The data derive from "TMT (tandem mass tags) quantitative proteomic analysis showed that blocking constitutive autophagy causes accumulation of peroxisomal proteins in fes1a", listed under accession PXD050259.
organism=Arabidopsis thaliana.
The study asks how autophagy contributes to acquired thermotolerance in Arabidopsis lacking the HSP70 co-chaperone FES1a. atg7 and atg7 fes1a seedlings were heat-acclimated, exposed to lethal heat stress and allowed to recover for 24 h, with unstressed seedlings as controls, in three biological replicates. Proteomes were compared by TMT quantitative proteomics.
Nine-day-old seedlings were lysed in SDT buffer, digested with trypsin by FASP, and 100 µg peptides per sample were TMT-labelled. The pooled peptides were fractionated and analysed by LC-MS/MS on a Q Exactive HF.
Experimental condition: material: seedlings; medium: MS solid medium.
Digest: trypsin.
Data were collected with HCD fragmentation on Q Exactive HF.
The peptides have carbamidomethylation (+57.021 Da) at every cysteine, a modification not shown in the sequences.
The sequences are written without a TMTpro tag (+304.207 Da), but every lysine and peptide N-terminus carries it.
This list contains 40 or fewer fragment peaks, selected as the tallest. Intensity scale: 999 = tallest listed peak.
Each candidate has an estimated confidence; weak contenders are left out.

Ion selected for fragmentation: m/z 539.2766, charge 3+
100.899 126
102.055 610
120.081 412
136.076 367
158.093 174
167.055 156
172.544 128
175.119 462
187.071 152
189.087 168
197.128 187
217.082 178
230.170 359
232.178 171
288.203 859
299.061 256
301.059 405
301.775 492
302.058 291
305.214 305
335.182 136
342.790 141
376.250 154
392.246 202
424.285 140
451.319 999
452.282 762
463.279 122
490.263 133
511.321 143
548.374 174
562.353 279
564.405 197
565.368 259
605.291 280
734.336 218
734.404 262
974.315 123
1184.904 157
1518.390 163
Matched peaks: 175.119 y1, 288.203 y2, 490.263 y4, 605.291 y5, 734.336 y6, 452.282 b1, 565.368 b2, 158.093 y1-NH3, 424.285 a1, 102.055 Imm-E, 120.081 Imm-F, 305.214 intact tag
Shortlist:
* FLTSEEDSDLR [99%]
Chemical formula: C63[13C]7H111N15[15N]2O26
Mass error: +1.1 ppm
Bond coverage: 7 of 10
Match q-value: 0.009
Neutral mass: 1614.808 Da